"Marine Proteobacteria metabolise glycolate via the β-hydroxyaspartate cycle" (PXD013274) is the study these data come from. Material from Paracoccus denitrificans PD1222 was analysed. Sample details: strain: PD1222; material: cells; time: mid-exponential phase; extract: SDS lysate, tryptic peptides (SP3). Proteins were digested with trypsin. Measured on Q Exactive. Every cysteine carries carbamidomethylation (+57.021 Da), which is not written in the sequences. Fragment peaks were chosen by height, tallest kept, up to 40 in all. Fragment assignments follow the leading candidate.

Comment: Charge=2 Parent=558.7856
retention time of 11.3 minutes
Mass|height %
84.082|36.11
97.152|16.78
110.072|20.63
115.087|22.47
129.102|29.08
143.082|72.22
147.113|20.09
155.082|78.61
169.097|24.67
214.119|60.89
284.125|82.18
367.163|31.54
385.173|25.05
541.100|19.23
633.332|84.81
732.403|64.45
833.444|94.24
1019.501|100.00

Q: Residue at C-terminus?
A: Residue: arginine (R).

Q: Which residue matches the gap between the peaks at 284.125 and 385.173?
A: Spacing 101.048 -> threonine (T), residue mass 101.048.

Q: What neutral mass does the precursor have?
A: The value is 1115.557 Da, the product of (m/z − 1.00728) and 2.

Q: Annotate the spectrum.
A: 633.332 = y5 | 732.403 = y6 | 833.444 = y7 | 155.082 = b2 | 284.125 = b3 | 385.173 = b4 | 367.163 = b4-18

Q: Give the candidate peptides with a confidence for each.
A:
  PGETVTQQTR | 0.99

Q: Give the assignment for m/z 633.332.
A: The signal at m/z 633.332 corresponds to y5, namely the last 5 residues (TQQTR), charge 1+.

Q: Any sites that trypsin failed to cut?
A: The peptide contains none.